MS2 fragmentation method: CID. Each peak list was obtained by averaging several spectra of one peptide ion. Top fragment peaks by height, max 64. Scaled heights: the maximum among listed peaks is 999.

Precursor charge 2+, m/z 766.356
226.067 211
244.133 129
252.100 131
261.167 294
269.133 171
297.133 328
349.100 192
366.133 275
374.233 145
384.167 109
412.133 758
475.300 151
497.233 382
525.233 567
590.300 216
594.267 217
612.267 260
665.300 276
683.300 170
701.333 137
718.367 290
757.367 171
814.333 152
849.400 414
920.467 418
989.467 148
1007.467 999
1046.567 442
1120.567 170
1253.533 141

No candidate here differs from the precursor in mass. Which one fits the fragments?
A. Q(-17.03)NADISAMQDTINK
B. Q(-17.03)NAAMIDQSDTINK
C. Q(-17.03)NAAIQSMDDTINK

Best fit: A
Matched fragment ions of the b and y series: 13 for A, 5 for B and 3 for C.

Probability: 99%
Fragment matches:
mz,ion
374.233,y3
475.300,y4
590.300,y5
718.367,y6
849.400,y7
920.467,y8
1007.467,y9
1120.567,y10
412.133,b4
525.233,b5
612.267,b6
683.300,b7
814.333,b8
244.133,y2-NH3
701.333,y6-NH3
989.467,y9-H2O
594.267,b6-H2O
665.300,b7-H2O
1253.533,b12-H2O
269.133,a3
497.233,a5
757.367,parent-H2O++